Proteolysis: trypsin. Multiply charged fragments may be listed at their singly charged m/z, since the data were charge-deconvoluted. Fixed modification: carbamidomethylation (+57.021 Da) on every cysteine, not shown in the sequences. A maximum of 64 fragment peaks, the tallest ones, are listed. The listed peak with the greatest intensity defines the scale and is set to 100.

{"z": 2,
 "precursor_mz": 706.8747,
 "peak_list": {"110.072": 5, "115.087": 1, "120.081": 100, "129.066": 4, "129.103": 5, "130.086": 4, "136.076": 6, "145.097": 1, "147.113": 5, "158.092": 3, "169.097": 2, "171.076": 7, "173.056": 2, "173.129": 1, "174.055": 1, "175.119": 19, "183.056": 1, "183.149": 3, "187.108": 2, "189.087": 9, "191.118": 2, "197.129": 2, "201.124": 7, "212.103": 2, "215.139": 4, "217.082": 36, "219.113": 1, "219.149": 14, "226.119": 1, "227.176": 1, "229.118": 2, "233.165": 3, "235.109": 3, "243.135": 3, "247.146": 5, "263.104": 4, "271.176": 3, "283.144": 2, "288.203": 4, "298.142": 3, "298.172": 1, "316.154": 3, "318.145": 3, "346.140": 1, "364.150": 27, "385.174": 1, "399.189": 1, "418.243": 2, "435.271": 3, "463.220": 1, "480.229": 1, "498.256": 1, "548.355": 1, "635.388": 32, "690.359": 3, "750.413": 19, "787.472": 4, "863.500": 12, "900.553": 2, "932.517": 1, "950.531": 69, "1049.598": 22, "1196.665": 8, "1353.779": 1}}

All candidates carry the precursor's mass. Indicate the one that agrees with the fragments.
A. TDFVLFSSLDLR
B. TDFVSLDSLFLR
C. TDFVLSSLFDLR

Option: B; peptide: TDFVSLDSLFLR. The number of matched b and y ions is 8 for A, 13 for B and 9 for C.

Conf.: 99%
Ions assigned: 120.08 -> F immonium | 158.09 -> y1-17 | 169.10 -> int. VS-18 | 173.13 -> int. SL-28 | 175.12 -> y1 | 187.11 -> int. VS | 189.09 -> a2 | 201.12 -> int. SL | 217.08 -> b2 | 219.15 -> int. FV-28 | 229.12 -> int. LD | 235.11 -> int. DF-28 | 247.15 -> int. FV | 263.10 -> int. DF | 271.18 -> y2-17 | 288.20 -> y2 | 346.14 -> b3-18 | 364.15 -> b3 | 418.24 -> y3-17 | 435.27 -> y3 | 463.22 -> b4 | 548.36 -> y4 | 635.39 -> y5 | 750.41 -> y6 | 863.50 -> y7 | 932.52 -> y8-18 | 950.53 -> y8 | 1049.60 -> y9 | 1196.67 -> y10